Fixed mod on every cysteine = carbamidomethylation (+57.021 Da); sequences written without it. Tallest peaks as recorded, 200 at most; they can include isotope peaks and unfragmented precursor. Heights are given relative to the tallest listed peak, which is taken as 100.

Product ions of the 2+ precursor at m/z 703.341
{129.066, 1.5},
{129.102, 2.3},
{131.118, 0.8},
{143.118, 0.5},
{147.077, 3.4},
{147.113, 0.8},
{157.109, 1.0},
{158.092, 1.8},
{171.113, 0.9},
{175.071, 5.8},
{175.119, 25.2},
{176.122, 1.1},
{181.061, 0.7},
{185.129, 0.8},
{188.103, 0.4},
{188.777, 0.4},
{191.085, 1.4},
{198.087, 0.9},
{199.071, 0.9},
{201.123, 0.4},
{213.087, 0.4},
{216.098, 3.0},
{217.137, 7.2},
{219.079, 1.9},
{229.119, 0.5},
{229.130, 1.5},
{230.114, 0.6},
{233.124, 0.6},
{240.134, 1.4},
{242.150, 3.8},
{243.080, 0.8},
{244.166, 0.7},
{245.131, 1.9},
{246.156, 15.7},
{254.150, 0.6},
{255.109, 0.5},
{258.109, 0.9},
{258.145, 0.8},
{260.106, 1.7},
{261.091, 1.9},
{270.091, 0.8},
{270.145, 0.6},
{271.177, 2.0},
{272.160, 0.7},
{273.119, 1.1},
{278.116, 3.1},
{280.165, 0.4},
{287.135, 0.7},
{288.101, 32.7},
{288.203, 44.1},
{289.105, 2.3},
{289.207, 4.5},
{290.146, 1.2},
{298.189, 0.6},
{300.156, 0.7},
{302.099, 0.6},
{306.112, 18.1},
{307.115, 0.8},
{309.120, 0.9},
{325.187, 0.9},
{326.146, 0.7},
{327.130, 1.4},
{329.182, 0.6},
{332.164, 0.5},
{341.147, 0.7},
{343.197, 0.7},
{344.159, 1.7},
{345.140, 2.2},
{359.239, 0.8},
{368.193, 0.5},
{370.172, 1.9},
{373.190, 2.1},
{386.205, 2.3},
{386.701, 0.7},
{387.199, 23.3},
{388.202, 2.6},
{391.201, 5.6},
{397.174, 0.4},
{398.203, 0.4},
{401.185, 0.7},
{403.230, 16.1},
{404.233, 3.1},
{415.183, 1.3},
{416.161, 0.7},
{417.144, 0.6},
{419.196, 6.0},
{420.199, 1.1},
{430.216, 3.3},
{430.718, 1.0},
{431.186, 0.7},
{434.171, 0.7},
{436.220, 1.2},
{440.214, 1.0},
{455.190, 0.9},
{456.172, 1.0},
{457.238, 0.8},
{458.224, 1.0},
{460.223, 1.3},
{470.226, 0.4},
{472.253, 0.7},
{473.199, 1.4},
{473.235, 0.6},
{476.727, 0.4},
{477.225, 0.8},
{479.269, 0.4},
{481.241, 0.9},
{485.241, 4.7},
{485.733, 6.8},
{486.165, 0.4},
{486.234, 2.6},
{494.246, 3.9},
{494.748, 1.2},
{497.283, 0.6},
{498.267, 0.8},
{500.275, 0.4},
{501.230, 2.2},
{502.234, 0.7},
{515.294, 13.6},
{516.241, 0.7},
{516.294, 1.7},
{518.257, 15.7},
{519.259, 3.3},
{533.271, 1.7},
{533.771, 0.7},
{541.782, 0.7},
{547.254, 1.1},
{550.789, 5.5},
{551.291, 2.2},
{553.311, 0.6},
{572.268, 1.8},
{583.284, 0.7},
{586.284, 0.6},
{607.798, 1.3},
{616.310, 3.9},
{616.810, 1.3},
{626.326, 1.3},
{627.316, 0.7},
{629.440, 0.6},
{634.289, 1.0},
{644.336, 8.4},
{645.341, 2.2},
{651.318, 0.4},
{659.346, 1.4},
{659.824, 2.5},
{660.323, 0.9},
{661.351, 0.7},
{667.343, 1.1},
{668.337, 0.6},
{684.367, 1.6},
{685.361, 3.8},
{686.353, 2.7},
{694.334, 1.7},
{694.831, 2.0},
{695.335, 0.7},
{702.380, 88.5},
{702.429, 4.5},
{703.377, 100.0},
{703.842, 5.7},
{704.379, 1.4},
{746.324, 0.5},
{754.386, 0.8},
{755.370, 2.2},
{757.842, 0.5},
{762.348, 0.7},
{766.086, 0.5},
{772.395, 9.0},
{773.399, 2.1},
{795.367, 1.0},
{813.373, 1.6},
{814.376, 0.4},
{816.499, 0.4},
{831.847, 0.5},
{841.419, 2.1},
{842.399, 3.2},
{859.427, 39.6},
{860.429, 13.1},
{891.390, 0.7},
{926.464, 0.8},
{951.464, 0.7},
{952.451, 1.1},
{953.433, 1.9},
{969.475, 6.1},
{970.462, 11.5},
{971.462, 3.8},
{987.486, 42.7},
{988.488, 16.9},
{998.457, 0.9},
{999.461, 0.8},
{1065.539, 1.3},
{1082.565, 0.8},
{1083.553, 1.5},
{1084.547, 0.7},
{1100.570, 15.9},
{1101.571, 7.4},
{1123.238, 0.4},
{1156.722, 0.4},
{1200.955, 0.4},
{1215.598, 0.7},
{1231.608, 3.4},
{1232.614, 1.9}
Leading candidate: SSMIQSQEKPDR
Assignment confidence: very strong, 99%
Elemental formula: C56H96N18O22S
Bonds covered: 11 of 11
Source protein: Aspartate--tRNA ligase, cytoplasmic (DARS1, P14868)
Position in protein: 32-43
Species: Homo sapiens
Annotated peaks:
mz,ion
147.08,a2
157.11,y1-H2O
158.09,y1-NH3
175.07,b2
175.12,y1
176.12,y1 13C
188.10,internal QS-CO
191.09,internal SM-CO
198.09,internal QS-H2O
213.09,internal PD
216.10,internal QS
217.14,internal MI-CO
219.08,internal SM
230.11,internal QE-CO
240.13,internal EK-H2O
242.15,internal IQ
245.13,internal MI
258.11,internal QE
258.15,internal EK
273.12,y2-NH3
278.12,a3
288.10,b3-H2O
289.11,b3-H2O 13C
290.15,y2
306.11,b3
307.12,b3 13C
326.15,internal QSQ-H2O
327.13,internal SQE-H2O
329.18,internal IQS
332.16,internal SMI
344.16,internal QSQ
345.14,internal SQE
368.19,internal QEK-H2O
370.17,y3-NH3
373.19,internal MIQ
386.21,internal QEK
386.70,y6++
387.20,y3
388.20,y3 13C
391.20,a4
401.19,b4-H2O
419.20,b4
420.20,b4 13C
430.22,y7++
430.72,y7++ 13C
457.24,internal IQSQ
460.22,internal SMIQ
470.23,internal EKPD
473.20,internal QSQE
473.24,internal SQEK
485.24,y8-H2O++
485.73,y8-NH3++
486.23,y8-NH3++ 13C
494.25,y8++
494.75,y8++ 13C
497.28,y4-H2O
498.27,y4-NH3
515.29,y4
516.29,y4 13C
519.26,a5
541.78,y9-H2O++
547.25,b5
550.79,y9++
551.29,y9++ 13C
607.80,y10-NH3++
616.31,y10++
616.81,y10++ 13C
626.33,y5-H2O
627.32,y5-NH3
634.29,b6
644.34,y5
645.34,y5 13C
651.32,y11-NH3++
659.82,y11++
660.32,y11++ 13C
694.33,precursor-H2O++
694.83,precursor-NH3++
695.34,precursor-NH3++ 13C
754.39,y6-H2O
755.37,y6-NH3
762.35,b7
772.40,y6
773.40,y6 13C
841.42,y7-H2O
842.40,y7-NH3
859.43,y7
860.43,y7 13C
891.39,b8
969.48,y8-H2O
970.46,y8-NH3
971.46,y8-NH3 13C
987.49,y8
988.49,y8 13C
1082.57,y9-H2O
1083.55,y9-NH3
1084.55,y9-NH3 13C
1100.57,y9
1101.57,y9 13C
1231.61,y10
1232.61,y10 13C

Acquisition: This one is from Homo sapiens. Recorded for this sample: clinical group: histologically normal; time: adult; material: monocytes; extract: basic reversed-phase peptide fractionation; method: basic reversed-phase fractionation, LTQ Orbitrap Elite; fraction: 11. The technique used to fragment the peptides was HCD.